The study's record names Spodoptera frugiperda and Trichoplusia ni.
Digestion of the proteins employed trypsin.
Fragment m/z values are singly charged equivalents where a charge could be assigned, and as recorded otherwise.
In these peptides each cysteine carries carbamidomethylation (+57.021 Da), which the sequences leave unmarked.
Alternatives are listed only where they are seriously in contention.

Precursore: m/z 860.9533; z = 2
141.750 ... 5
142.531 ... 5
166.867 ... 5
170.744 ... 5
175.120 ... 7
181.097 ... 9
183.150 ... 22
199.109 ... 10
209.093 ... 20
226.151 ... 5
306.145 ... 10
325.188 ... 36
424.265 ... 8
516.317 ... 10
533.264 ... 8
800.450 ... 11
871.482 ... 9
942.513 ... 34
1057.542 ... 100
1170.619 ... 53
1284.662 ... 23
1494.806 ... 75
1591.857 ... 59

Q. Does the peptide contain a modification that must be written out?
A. None.

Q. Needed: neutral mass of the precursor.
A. 1719.892 Da, obtained as 2 × (m/z − 1.00728).

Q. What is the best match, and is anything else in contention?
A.
1. EPPLNIDAAFHELVR (confidence 0.99)

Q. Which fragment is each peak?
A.
- y9, 1057.542
- y13, 1494.806
- y14, 1591.857
- y10, 1170.619
- internal PLN, 325.188
- y8, 942.513
- y11, 1284.662
- b2-H2O, 209.093
- y6, 800.450
- y4, 516.317
- a2, 199.109
- b3-H2O, 306.145
- y7, 871.482
- b5-H2O, 533.264
- y1, 175.120

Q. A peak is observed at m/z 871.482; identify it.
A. The signal at m/z 871.482 is annotated y7: the last 7 residues (AFHELVR), charge 1+.

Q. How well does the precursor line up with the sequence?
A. Error in ppm: -1.4 (calculated m/z 860.9545).